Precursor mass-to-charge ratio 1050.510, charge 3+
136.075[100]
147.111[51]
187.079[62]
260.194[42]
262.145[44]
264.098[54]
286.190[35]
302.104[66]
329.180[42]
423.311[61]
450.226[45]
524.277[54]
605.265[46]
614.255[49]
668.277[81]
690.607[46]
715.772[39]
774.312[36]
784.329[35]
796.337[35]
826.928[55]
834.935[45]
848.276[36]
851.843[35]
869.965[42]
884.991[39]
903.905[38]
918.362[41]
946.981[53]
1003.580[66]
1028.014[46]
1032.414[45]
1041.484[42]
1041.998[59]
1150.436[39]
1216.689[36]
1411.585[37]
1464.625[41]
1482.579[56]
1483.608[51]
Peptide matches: no reliable match
Observed mass: 3148.508 Da

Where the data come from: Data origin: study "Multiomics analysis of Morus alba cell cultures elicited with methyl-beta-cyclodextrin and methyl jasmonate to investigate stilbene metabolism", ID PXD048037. The sample material stems from Morus alba. Sample conditions: material: suspension culture cells; extract: total protein, phenol extraction, tryptic digest. Digestion enzyme: trypsin. Measured on 6550 iFunnel Q-TOF LC/MS (CID).